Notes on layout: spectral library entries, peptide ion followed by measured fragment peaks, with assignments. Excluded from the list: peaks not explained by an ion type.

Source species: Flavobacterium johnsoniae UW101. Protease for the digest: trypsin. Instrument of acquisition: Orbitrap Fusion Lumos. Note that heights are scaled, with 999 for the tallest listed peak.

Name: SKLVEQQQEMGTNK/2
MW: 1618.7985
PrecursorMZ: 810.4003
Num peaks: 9
216.1332 999 b2+
261.1551 406 y2+
311.2065 518 b3-H2O+
329.2166 526 b3+
419.2236 449 y4+
550.2617 743 y5+
935.4230 360 y8+
1192.5135 744 y10+
1291.5885 468 y11+
Confidence: secure, 99%

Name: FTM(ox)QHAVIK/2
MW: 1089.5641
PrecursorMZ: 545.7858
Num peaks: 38
110.0704 333 Imm-H
120.0798 999 Imm-F
129.1012 999 y1-H2O+
130.0851 560 y1-NH3+
143.1168 290 internal-AV-CO
147.1117 967 y1+
171.1119 190 internal-AV
209.1028 106 internal-HA
221.1272 574 a2+
242.1854 149 y2-H2O+
249.1222 300 b2+
260.1955 541 y2+
308.1700 109 internal-HAV
359.2634 175 y3+
366.6578 149 b6++
378.1464 94 b3-H2O+
389.7311 145 y7-CH4SO++
407.1852 101 b7-H2O++
421.7285 327 y7++
430.3013 219 y4+
440.2534 273 y8-CH4SO++
472.2531 567 y8++
484.1944 121 internal-M(ox)QHA
513.7878 496 prec-CH4SO++
536.7827 239 prec-H2O++
567.3577 405 y5+
661.2707 180 b5+
668.3102 171 b6-CH4SO+
678.3892 150 y6-NH3+
695.4156 366 y6+
732.3079 264 b6+
767.3788 313 b7-CH4SO+
778.4526 564 y7-CH4SO+
813.3717 110 b7-H2O+
831.3769 567 b7+
842.4499 380 y7+
943.4965 114 y8+
944.4622 128 b8+
Confidence: secure, 99%

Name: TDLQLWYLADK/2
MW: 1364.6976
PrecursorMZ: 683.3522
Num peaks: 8
147.1120 500 y1+
189.0862 761 a2+
217.0807 999 b2+
262.1389 772 y2+
333.1741 710 y3+
609.3237 691 y5+
795.3976 979 y6+
908.4801 860 y7+
Confidence: secure, 99%

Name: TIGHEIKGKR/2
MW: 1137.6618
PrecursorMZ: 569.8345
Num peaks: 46
110.0704 83 Imm-H
167.0918 92 internal-GH-CO
175.1180 267 y1+
187.1431 714 a2+
195.0866 176 internal-GH
215.1378 108 b2+
239.1120 11 internal-HE-CO
267.1073 32 internal-HE
272.1591 34 b3+
303.2128 14 y2+
306.1200 16 internal-GHE-H2O
308.1701 14 internal-IGH
324.1289 165 internal-GHE
343.2062 15 y3-NH3+
356.7261 13 y6-H2O++
360.2336 190 y3+
365.7304 18 y6++
381.2226 98 a4+
409.2171 104 b4+
434.2596 302 y7++
437.2119 62 internal-IGHE
453.7655 30 y8-H2O++
454.2605 34 y8-NH3++
462.7701 999 y8++
471.3002 18 y4-NH3+
488.3278 210 y4+
510.2632 21 a5+
510.3050 14 y9-H2O++
519.3117 160 y9++
520.2484 25 b5-H2O+
538.2591 171 b5+
560.8296 148 prec-H2O++
584.3845 15 y5-NH3+
601.4111 397 y5+
633.3325 24 b6-H2O+
651.3422 68 b6+
712.4418 30 y6-H2O+
713.4300 40 y6-NH3+
730.4526 634 y6+
779.4354 17 b7+
836.4617 13 b8+
867.5107 126 y7+
907.5066 52 y8-NH3+
924.5313 957 y8+
964.5507 60 b9+
1037.6141 18 y9+
Confidence: secure, 99%

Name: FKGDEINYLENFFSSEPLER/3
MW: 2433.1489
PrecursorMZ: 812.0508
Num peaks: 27
158.0902 43 y1-NH3+
175.1179 282 y1+
211.1427 56 internal-PL
217.0801 58 internal-SE
243.1314 71 internal-EI
250.1172 102 internal-NY-CO
278.1123 65 internal-NY
340.1861 76 internal-EPL
497.2684 167 y4-NH3+
514.2955 718 y4+
625.3265 61 y5-H2O+
643.3360 67 y5+
690.3447 72 b6+
730.3671 373 y6+
799.3889 107 y7-H2O+
804.3840 171 b7+
817.3997 999 y7+
946.4543 68 y8-H2O+
964.4679 756 y8+
967.4468 241 b8+
1080.5276 128 b9+
1111.5310 185 y9+
1209.5649 123 b10+
1225.5717 159 y10+
1323.6149 111 b11+
1337.5847 66 y11-NH3+
1354.6110 108 y11+
Confidence: secure, 99%

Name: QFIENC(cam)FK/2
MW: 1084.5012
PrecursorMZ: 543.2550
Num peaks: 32
120.0797 460 Imm-F
129.1011 367 y1-H2O+
130.0852 183 y1-NH3+
133.0419 136 Imm-C(cam)
147.1116 286 y1+
215.1376 83 internal-IE-CO
243.1327 129 internal-IE
248.1380 439 a2+
258.1221 410 b2-H2O+
259.1060 120 b2-NH3+
275.0794 76 internal-NC(cam)
276.1324 139 b2+
294.1796 309 y2+
357.1750 65 internal-IEN
371.2052 124 b3-H2O+
372.1881 65 b3-NH3+
386.1116 145 internal-ENC(cam)-H2O
389.2151 54 b3+
404.1215 121 internal-ENC(cam)
422.1463 61 internal-NC(cam)F
454.2092 321 y3+
500.2474 124 b4-H2O+
534.2496 864 prec-H2O++
551.2253 122 y4-NH3+
568.2513 660 y4+
614.2901 146 b5-H2O+
679.2827 306 y5-H2O+
680.2731 181 y5-NH3+
697.2931 999 y5+
774.3190 177 b6-H2O+
810.3765 737 y6+
957.4463 159 y7+
Confidence: secure, 99%